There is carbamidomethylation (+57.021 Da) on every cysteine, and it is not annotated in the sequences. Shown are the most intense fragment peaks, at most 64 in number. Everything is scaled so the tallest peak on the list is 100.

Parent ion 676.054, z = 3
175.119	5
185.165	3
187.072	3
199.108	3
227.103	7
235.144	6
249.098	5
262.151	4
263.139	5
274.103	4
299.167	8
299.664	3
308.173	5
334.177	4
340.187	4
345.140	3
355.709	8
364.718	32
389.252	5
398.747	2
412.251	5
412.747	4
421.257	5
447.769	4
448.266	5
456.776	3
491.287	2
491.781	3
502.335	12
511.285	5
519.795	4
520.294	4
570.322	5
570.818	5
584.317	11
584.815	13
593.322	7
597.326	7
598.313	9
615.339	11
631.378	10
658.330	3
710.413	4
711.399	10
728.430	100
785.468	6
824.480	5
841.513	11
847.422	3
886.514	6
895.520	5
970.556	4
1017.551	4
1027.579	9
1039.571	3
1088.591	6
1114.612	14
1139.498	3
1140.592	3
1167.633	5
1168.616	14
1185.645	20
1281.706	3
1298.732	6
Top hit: QHLVHILASGEIPEIITR
Chance of being right: 99%
Could also be: none found
Theoretical neutral mass: 2025.1371 Da; Protein: Uncharacterized protein (GPY51_16315, A0A6L9JUR3); Residues: 118-135; Neutral mass: 2025.140 Da; Order taken from the database: Q1-L3, V4-H5, I16-T17
Fragment matches: 175.119 is y(1), 187.072 is int(GE), 199.108 is int(PE-CO), 227.103 is int(PE), 249.098 is b(2)-NH3, 274.103 is int(SGE), 299.167 is b(5)-H2O(2+), 299.664 is b(5)-NH3(2+), 308.173 is b(5)(2+), 340.187 is int(EIP), 345.140 is int(ASGE), 355.709 is b(6)-H2O(2+), 364.718 is b(6)(2+), 389.252 is y(3), 412.251 is b(7)-H2O(2+), 412.747 is b(7)-NH3(2+), 421.257 is b(7)(2+), 447.769 is b(8)-H2O(2+), 448.266 is b(8)-NH3(2+), 456.776 is b(8)(2+), 491.287 is b(9)-H2O(2+), 491.781 is b(9)-NH3(2+), 502.335 is y(4), 519.795 is b(10)-H2O(2+), 520.294 is b(10)-NH3(2+), 584.317 is b(11)-H2O(2+), 584.815 is b(11)-NH3(2+), 593.322 is b(11)(2+), 597.326 is b(5)-H2O, 598.313 is b(5)-NH3, 615.339 is b(5), 631.378 is y(5), 710.413 is b(6)-H2O, 711.399 is b(6)-NH3, 728.430 is b(6), 824.480 is y(15)(2+), 841.513 is b(7), 895.520 is b(8)-NH3, 970.556 is y(8), 1027.579 is y(9), 1039.571 is b(10)-NH3, 1114.612 is y(10), 1167.633 is b(11)-H2O, 1168.616 is b(11)-NH3, 1185.645 is b(11), 1281.706 is b(12)-NH3, 1298.732 is b(12)

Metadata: The material is from Photorhabdus laumondii. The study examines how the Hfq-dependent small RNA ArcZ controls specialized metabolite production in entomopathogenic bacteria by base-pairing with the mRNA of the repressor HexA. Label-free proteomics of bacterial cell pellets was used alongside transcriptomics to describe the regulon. Protease: trypsin. Mass spectrometer: Q Exactive.